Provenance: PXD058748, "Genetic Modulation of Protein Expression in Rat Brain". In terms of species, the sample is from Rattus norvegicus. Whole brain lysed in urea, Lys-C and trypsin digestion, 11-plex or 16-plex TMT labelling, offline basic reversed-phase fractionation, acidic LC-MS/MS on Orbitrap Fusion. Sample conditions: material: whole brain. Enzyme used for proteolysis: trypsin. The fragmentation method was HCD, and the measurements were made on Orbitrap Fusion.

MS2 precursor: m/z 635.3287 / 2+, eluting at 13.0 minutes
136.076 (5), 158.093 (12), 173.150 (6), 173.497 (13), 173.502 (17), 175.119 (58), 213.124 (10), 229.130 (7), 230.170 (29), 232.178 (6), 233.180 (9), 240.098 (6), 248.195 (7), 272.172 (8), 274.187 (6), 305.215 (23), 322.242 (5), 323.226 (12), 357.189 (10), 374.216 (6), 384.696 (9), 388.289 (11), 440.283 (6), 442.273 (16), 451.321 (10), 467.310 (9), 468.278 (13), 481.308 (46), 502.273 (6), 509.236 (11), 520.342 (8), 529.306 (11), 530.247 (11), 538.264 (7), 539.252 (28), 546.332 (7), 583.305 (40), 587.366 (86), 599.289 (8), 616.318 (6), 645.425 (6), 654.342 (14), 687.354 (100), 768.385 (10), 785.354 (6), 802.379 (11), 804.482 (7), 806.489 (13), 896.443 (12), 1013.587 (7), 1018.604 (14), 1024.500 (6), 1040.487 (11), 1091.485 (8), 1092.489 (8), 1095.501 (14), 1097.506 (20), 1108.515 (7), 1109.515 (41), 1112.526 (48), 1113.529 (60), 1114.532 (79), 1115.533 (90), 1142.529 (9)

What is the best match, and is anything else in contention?
(+304.21)-YDANQQAR 99%

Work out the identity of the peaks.
687.354 (y6+), 175.119 (y1+), 583.305 (b2+), 305.215 (intact tag), 654.342 (b3+), 468.278 (b1+), 158.093 (y1-NH3+), 896.443 (b5+), 802.379 (y7+), 768.385 (b4+), 357.189 (y3-NH3+), 599.289 (y5-NH3+), 229.130 (y2-NH3+), 616.318 (y5+), 440.283 (a1+), 502.273 (y4+), 374.216 (y3+), 1024.500 (b6+), 785.354 (y7-NH3+), 136.076 (Y immonium)

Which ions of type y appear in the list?
y1, y3, y4, y5, y6 and y7.